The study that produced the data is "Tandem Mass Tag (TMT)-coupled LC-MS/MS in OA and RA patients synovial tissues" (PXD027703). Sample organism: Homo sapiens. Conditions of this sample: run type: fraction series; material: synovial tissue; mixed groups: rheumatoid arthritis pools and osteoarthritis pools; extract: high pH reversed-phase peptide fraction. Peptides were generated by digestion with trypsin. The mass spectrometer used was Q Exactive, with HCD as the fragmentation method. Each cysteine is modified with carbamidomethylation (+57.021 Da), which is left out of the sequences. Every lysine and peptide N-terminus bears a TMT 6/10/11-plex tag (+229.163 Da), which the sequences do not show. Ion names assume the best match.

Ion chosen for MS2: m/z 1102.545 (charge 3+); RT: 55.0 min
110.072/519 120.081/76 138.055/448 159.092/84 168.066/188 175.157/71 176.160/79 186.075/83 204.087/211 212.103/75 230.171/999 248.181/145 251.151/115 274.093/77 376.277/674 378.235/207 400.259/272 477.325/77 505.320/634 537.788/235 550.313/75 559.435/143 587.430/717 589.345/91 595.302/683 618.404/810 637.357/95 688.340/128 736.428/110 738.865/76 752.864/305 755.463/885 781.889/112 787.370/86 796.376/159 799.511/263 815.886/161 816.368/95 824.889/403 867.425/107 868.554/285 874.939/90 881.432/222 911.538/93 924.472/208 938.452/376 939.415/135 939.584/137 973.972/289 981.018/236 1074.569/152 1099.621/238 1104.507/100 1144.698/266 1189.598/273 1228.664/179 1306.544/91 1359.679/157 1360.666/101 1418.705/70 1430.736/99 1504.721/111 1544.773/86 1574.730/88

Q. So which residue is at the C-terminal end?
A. Lysine, K.

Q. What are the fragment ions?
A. 110.07 -> imm. H | 159.09 -> imm. W | 230.17 -> tag ion | 251.15 -> int. LH | 376.28 -> y1 | 378.24 -> y4++ | 400.26 -> b3++ | 505.32 -> y2 | 537.79 -> b5++ | 550.31 -> y7++ | 559.44 -> a1 | 587.43 -> b1 | 595.30 -> b6++ | 618.40 -> y3 | 688.34 -> b7++ | 752.86 -> b8++ | 755.46 -> y4 | 787.37 -> b9-H2O++ | 796.38 -> b9++ | 799.51 -> b3 | 815.89 -> b10-H2O++ | 824.89 -> b10++ | 868.55 -> y5 | 881.43 -> b11++ | 938.45 -> b12++ | 939.58 -> y6 | 973.97 -> b13++ | 1074.57 -> b5 | 1099.62 -> y7 | 1189.60 -> b6 | 1228.66 -> y8 | 1430.74 -> y10 | 1504.72 -> b8 | 1544.77 -> y11 | 1574.73 -> b9-NH3

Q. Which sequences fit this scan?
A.
1) KPDCDDWESGLNAMECALHLEK [high, 99%]

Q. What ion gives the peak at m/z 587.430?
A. m/z 587.430 is identified as b1, representing the first residue (K), charge 1+.

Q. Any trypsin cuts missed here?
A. No missed cleavages.